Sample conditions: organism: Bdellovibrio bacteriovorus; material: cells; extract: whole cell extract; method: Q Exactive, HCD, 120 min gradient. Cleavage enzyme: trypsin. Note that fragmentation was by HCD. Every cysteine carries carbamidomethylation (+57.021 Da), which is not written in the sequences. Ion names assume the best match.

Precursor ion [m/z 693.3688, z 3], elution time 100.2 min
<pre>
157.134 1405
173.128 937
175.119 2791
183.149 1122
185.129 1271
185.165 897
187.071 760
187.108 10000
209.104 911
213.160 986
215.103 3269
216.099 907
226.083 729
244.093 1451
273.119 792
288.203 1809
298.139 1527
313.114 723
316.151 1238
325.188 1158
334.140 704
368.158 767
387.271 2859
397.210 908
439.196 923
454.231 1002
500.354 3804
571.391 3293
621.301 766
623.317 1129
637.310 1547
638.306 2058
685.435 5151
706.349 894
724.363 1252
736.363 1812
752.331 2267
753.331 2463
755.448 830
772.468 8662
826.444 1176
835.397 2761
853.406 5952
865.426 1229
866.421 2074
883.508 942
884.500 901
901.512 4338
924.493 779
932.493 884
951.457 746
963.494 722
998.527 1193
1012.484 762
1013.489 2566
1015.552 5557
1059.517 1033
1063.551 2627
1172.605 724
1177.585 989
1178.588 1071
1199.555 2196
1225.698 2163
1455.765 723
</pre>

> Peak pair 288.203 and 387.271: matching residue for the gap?
They sit 99.068 apart, and that matches valine (V) (residue mass 99.068).

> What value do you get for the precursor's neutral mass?
Using (m/z − 1.00728) × 3, the mass is 2077.085 Da.

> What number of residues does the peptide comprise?
It contains 19 residues.

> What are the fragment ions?
175.119 -> y1+ +R | 288.203 -> y2+ +L | 387.271 -> y3+ +V | 500.354 -> y4+ +L | 571.391 -> y5+ +A | 685.435 -> y6+ +N | 772.468 -> y7+ +S | 901.512 -> y8+ +E | 1015.552 -> y9+ +N | 1225.698 -> y11+ +PL | 932.493 -> y17++ | 215.103 -> b2+ +DV | 316.151 -> b3+ +T | 623.317 -> b6+ +VAH | 724.363 -> b7+ +T | 853.406 -> b8+ +E | 1063.551 -> b10+ +PL | 1177.585 -> b11+ +N | 755.448 -> y7-NH3+ | 883.508 -> y8-H2O+ | 998.527 -> y9-NH3+ | 298.139 -> b3-H2O+ | 397.210 -> b4-H2O+ | 706.349 -> b7-H2O+ | 835.397 -> b8-H2O+ | 187.108 -> a2+ | 157.134 -> int(AL-CO) | 185.129 -> int(AL) | 185.165 -> int(LV-CO) | 209.104 -> int(AH) | 213.160 -> int(LV) | 216.099 -> int(NE-CO) | 226.083 -> int(NE-H2O) | 244.093 -> int(NE) | 273.119 -> int(SNA) | 325.188 -> int(PLN) | 368.158 -> int(HTE) | 439.196 -> int(AHTE) | 454.231 -> int(EPLN) | 1178.588 -> b11+ 13C

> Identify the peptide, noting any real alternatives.
1. DVTVAHTEPLNESNALVLR [99%]

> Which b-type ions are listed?
b2, b3, b6, b7, b8, b10 and b11.

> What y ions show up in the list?
y1, y2, y3, y4, y5, y6, y7, y8, y9, y11 and y17.